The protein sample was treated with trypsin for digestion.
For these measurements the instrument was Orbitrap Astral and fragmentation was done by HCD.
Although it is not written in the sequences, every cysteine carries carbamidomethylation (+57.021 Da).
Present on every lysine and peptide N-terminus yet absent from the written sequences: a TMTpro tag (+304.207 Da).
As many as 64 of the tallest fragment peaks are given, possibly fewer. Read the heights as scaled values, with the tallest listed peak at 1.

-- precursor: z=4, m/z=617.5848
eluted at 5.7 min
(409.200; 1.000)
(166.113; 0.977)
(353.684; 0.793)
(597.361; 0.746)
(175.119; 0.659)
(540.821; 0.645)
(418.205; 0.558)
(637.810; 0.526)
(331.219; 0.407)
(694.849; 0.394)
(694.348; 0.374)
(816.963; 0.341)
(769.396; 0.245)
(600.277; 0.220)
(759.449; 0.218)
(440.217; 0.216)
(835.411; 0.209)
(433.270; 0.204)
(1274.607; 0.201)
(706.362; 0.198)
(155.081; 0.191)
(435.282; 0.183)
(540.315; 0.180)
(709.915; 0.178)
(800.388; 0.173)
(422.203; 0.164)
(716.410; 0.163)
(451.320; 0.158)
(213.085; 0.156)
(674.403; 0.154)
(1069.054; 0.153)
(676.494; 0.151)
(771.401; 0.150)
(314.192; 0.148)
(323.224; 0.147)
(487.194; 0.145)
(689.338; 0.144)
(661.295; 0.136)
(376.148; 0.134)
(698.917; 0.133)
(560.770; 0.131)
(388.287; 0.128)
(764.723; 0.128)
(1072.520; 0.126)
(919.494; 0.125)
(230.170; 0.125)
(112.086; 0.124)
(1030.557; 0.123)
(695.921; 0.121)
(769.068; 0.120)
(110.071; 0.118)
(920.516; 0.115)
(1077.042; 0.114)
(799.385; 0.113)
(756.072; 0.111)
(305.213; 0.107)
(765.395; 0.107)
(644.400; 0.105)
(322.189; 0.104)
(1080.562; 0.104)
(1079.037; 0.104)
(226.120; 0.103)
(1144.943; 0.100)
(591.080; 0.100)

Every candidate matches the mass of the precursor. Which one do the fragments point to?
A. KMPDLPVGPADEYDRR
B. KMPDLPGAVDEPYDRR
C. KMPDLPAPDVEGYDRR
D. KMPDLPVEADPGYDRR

Candidate B, KMPDLPGAVDEPYDRR. Matched b and y fragment ions: 10 for A, 19 for B, 10 for C and 10 for D.

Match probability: 0.99
Fragment annotation:
m/z 112.086: imm R-NH3
m/z 155.081: PG internal
m/z 166.113: y2(2+)
m/z 175.119: y1
m/z 213.085: PD internal
m/z 226.120: PGA internal
m/z 305.213: intact tag
m/z 314.192: y2-NH3
m/z 331.219: y2
m/z 353.684: y5(2+)
m/z 376.148: PYD internal
m/z 409.200: y6-H2O(2+)
m/z 418.205: y6(2+)
m/z 540.821: b4(2+)
m/z 560.770: y9(2+)
m/z 597.361: b5(2+)
m/z 637.810: y11(2+)
m/z 674.403: b7(2+)
m/z 689.338: y5-NH3
m/z 694.348: y12(2+)
m/z 694.849: y12(2+)+i
m/z 706.362: y5
m/z 709.915: b8(2+)
m/z 759.449: b9(2+)
m/z 800.388: y14(2+)
m/z 816.963: b10(2+)
m/z 835.411: y6
m/z 1069.054: b14(2+)
m/z 1274.607: y11